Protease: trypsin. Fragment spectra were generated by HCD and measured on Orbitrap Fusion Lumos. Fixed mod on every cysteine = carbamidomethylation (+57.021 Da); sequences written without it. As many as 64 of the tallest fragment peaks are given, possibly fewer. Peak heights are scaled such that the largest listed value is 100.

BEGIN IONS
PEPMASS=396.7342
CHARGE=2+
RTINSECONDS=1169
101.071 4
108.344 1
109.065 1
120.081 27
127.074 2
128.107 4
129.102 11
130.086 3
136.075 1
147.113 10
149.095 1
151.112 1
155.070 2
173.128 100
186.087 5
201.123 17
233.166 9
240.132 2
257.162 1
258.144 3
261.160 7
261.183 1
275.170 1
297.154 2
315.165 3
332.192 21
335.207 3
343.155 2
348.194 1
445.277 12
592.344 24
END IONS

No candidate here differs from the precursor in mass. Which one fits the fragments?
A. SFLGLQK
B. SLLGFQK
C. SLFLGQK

Best fit: C

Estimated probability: 99%
Labelled peaks: Q immonium at 101.071; F immonium at 120.081; y_1-H2O+ at 129.102; y_1-NH3+ at 130.086; y_1+ at 147.113; a_2+ at 173.128; int(GQ) at 186.087; b_2+ at 201.123; int(LF-CO) at 233.166; y_2-H2O+ at 257.162; y_2-NH3+ at 258.144; int(LF) at 261.160; y_2+ at 275.170; y_3-NH3+ at 315.165; y_3+ at 332.192; b_3+ at 348.194; y_4+ at 445.277; y_5+ at 592.344